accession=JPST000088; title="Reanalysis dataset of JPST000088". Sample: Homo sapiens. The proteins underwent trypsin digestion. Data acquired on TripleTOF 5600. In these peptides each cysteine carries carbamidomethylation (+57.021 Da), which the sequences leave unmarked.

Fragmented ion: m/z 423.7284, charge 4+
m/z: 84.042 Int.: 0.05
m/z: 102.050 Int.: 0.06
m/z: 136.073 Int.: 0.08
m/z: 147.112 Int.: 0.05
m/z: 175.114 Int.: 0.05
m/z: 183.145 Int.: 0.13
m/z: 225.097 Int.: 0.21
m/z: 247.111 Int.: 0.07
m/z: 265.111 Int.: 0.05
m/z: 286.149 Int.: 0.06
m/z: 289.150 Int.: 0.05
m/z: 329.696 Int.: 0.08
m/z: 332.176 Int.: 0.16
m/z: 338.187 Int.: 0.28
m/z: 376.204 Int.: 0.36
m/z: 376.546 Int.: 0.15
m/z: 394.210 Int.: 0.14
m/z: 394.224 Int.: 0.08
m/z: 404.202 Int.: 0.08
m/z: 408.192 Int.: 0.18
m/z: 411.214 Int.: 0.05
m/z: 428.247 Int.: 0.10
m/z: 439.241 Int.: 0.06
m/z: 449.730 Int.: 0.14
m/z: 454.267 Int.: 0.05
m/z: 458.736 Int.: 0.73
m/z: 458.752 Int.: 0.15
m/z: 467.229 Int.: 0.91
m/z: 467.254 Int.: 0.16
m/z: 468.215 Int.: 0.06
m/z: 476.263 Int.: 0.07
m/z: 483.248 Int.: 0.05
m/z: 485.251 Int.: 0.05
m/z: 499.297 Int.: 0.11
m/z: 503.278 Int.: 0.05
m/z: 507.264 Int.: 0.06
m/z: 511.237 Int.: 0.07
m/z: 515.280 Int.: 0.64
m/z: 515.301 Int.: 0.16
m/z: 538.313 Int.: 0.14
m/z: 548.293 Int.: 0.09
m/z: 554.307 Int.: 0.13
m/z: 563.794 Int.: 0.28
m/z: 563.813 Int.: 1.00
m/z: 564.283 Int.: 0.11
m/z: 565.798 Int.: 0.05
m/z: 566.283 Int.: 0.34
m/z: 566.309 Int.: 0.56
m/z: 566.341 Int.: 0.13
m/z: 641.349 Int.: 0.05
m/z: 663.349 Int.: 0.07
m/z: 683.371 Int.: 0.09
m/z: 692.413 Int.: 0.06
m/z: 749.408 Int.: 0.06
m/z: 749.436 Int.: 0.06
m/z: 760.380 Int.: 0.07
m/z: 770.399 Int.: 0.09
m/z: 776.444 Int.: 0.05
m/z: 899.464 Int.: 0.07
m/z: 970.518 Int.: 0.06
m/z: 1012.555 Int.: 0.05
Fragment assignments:
329.70 → y5^2
394.21 → y6^2
458.74 → y7^2
515.28 → y8^2
563.79 → y9^2
376.20 → y9^3
225.10 → b2
338.19 → b3
467.23 → b4
566.28 → b5
663.35 → b6
332.18 → b6^2
776.44 → b7
641.35 → y5-NH3
770.40 → y6-NH3
449.73 → y7-H2O^2
548.29 → b5-H2O
Peptide call: SHLEVPLEENVNRR (confidence 99%)
PTMs: none; Matched intensity: 48%; Bonds covered: 8 of 13; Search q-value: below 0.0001; Protein's organism: Homo sapiens